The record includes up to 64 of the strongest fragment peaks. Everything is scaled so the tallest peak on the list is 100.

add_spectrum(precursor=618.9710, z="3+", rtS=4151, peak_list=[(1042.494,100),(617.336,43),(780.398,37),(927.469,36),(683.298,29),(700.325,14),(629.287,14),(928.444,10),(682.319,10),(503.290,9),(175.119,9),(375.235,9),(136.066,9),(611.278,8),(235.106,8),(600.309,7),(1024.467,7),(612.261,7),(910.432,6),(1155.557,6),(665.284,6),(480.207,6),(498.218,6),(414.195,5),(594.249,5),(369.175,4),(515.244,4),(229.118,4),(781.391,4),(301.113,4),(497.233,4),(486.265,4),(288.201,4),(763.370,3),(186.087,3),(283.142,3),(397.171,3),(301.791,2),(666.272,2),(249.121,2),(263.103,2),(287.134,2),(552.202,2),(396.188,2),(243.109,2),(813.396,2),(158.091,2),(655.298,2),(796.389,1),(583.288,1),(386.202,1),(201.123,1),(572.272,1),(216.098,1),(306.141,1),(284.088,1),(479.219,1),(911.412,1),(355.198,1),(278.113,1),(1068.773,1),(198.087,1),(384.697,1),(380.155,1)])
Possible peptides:
1. QGDLTNAIDFYNQSLR, confident, 99%
Modifications: none; Elemental formula: C80H123N23O28; Precursor error: +0.2 ppm; Explained intensity: 86%; Backbone bonds with an ion: 14 of 15; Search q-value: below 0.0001; Protein's organism: Sordaria macrospora; Stretches of unproven order: Q1-G2
Explained peaks: 158.091 a2+ | 175.119 y1+ | 186.087 b2+ | 198.087 int(TN-H2O) | 201.123 int(SL) | 216.098 int(TN) | 229.118 int(DL) | 235.106 int(DF-CO) | 243.109 int(NQ) | 263.103 int(DF) | 278.113 int(YN) | 284.088 b3-NH3+ | 287.134 int(TNA) | 288.201 y2+ | 301.113 b3+ | 375.235 y3+ | 386.202 a4+ | 396.188 b4-H2O+ | 397.171 b4-NH3+ | 414.195 b4+ | 486.265 y4-NH3+ | 497.233 b5-H2O+ | 498.218 b5-NH3+ | 503.290 y4+ | 515.244 b5+ | 600.309 y5-NH3+ | 611.278 b6-H2O+ | 612.261 b6-NH3+ | 617.336 y5+ | 629.287 b6+ | 682.319 b7-H2O+ | 683.298 b7-NH3+ | 700.325 b7+ | 763.370 y6-NH3+ | 780.398 y6+ | 796.389 b8-NH3+ | 910.432 b9-H2O+ | 911.412 b9-NH3+ | 927.469 y7+ | 928.444 b9+ | 1042.494 y8+

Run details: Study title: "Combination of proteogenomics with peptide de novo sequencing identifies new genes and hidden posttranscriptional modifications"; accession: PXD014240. The sample comes from Sordaria macrospora. Digestion enzyme: trypsin.